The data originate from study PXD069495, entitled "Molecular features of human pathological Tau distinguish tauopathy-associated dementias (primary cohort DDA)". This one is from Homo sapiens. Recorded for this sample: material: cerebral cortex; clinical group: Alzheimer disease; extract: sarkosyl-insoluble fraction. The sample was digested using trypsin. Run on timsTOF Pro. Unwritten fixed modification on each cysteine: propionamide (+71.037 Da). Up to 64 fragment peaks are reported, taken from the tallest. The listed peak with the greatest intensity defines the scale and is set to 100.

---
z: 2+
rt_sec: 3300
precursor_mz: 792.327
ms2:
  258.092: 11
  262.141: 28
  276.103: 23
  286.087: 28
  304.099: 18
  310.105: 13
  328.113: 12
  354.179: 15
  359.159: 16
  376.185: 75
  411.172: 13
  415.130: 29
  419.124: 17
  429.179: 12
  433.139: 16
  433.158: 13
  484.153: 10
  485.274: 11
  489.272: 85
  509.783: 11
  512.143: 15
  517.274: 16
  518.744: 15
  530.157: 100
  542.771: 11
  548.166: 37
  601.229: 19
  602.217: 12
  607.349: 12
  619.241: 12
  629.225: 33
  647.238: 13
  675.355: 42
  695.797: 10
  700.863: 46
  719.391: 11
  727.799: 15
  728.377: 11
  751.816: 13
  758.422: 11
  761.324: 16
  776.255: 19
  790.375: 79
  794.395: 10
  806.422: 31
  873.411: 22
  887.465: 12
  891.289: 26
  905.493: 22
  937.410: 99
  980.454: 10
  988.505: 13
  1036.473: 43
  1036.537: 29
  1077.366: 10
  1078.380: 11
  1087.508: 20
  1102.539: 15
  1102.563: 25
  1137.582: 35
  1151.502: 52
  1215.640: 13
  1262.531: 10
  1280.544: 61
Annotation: y2 +DK 262.141, y3 +N 376.185, y4 +I 489.272, y5 +W 675.355, y6 +D 790.375, y7 +M(+15.99) 937.410, y8 +V 1036.473, y8 2+ 518.744, y9 +D 1151.502, y10 +E 1280.544, y11 2+ +C 727.799, b2 +EC 304.099, b3 +E 433.139, b4 +D 548.166, b5 +V 647.238, y3-NH3 359.159, y7-CH4SO 873.411, y9-CH4SO 1087.508, y10-H2O 1262.531, b2-H2O 286.087, b3-H2O 415.130, b4-H2O 530.157, b5-H2O 629.225, b6-H2O 776.255, b7-H2O 891.289, b8-H2O 1077.366, a2 276.103, a5 619.241, int CED 419.124
Best hit: ECEDVM(+15.99)DWINDK, very strong
Mods: oxidation on M6; Molecular formula: C65H98N16O26S2; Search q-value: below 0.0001; Species: Homo sapiens; Measured neutral mass: 1582.639 Da